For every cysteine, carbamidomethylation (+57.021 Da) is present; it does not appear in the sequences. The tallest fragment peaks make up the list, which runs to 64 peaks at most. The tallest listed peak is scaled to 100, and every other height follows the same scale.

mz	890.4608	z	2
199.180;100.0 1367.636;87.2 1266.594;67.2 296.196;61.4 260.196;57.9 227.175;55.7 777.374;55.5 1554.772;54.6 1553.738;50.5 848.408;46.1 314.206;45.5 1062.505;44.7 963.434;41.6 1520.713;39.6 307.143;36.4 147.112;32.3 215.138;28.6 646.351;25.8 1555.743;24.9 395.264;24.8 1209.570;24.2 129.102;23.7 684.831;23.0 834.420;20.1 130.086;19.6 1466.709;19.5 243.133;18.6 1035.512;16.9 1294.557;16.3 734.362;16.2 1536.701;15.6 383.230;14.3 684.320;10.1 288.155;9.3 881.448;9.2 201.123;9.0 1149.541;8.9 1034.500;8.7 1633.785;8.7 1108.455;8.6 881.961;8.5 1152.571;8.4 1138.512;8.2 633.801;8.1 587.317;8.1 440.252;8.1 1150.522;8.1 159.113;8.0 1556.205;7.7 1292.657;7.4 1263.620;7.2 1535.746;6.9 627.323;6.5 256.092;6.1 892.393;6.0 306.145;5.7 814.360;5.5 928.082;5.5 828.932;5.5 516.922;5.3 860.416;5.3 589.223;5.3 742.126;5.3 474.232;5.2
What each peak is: y1 147.112, y2 260.196, y5 646.351, y7 848.408, y8 963.434, y9 1062.505, y10 1209.570, y11 1266.594, y11(2+) 633.801, y12 1367.636, y12(2+) 684.320, y13 1466.709, y14 1553.738, y14(2+) 777.374, b2 227.175, b3 314.206, b14 1520.713, y1-H2O 129.102, y1-NH3 130.086, y14-NH3 1536.701, b3-H2O 296.196, b4-H2O 395.264, a2 199.180, parent-H2O(2+) 881.448, internal IS 201.123, internal SVT 288.155, internal TGF 306.145
Proposed peptide: IISVTGFVDSDRDDLK, probability 99%
Precursor mass error: +1.1 ppm; Share of listed intensity explained: 69%; Bonds covered: 11 of 15; Source protein: PAX-interacting protein 1 (PAXIP1, Q6ZW49); Location: 710-725; Species: Homo sapiens; Neutral mass: 1778.907 Da

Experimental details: Organism of origin: Homo sapiens. The experiment used HCD for fragmentation.